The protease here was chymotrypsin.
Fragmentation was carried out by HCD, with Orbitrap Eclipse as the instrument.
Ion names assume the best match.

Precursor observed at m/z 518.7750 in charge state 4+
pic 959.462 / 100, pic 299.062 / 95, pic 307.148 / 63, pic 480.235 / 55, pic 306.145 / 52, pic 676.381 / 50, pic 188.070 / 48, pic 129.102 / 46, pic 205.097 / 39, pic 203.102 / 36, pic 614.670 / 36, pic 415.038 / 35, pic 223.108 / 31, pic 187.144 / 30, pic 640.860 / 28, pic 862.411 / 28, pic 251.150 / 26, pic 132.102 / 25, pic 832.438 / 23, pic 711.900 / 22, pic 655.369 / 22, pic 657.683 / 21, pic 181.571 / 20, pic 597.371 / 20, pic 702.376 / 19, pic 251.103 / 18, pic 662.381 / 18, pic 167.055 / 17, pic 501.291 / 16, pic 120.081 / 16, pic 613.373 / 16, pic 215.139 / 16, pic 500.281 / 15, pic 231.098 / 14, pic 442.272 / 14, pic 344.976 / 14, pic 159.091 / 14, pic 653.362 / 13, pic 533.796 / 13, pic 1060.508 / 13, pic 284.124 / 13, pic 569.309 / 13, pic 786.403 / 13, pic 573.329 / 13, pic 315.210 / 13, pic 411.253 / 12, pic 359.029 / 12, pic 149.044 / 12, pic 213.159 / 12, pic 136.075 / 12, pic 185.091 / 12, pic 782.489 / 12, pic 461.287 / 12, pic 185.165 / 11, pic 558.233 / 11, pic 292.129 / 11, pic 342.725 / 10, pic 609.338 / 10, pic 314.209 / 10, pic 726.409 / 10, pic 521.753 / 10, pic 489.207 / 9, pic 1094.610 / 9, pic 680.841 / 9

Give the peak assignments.
132.102 (y1), 203.102 (a2), 231.098 (b2), 480.235 (y8^2+), 500.281 (b4), 521.753 (y9-18^2+), 573.329 (y5), 613.373 (b5), 614.670 (y16^3+), 657.683 (y17^3+), 680.841 (y12^2+), 702.376 (y6), 862.411 (y7), 959.462 (y8), 1060.508 (y9)

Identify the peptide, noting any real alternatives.
TEIRLVN[Deamidated]GKTPC[Carbamidomethyl]EGRVEL, probability 95%